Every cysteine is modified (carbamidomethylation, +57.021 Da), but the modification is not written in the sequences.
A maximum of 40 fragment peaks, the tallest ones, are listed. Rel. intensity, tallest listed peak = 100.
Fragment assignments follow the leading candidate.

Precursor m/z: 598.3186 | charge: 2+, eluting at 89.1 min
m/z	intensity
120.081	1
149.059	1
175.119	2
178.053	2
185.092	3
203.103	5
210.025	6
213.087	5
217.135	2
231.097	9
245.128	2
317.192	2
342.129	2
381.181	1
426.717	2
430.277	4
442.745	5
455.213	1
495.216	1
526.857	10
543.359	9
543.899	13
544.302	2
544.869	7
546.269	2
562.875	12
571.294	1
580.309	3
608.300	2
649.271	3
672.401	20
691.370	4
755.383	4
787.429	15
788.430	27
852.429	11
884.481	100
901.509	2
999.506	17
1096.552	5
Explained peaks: [(175.12, "y1 +R"), (317.19, "y3 +AA"), (430.28, "y4 +L"), (543.36, "y5 +L"), (672.40, "y6 +E"), (787.43, "y7 +D"), (884.48, "y8 +P"), (442.75, "y8^2"), (999.51, "y9 +D"), (1096.55, "y10 +P"), (185.09, "internal PD-CO"), (213.09, "internal PD"), (342.13, "internal PDE"), (455.21, "internal PDEL")]
Suggested sequence: VPDPDELLAAR - 0.99
Modified residues: none | Formula: C52H86N14O18 | Calculated monoisotopic mass: 1194.6245 Da | Error: -1.5 ppm | Bond coverage: 9 of 10 | Source protein: ABC transporter domain-containing protein (CHLRE_11g467597v5, A0A2K3D7F0) | Protein positions: 875-885 | Organism: Chlamydomonas reinhardtii

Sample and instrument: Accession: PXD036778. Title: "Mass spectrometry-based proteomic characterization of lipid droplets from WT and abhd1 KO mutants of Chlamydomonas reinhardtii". Source species: Chlamydomonas reinhardtii. Lipid droplets isolated by sucrose gradient flotation from French-press lysed N-starved cells, detergent and salt washed, trypsin digested, nanoLC-MS/MS on Q Exactive HF, label-free. Sample details: material: isolated lipid droplets; treatment: nitrogen starvation; genotype: abhd1-2 knockout. Cleavage enzyme: trypsin. These spectra were measured on Q Exactive HF.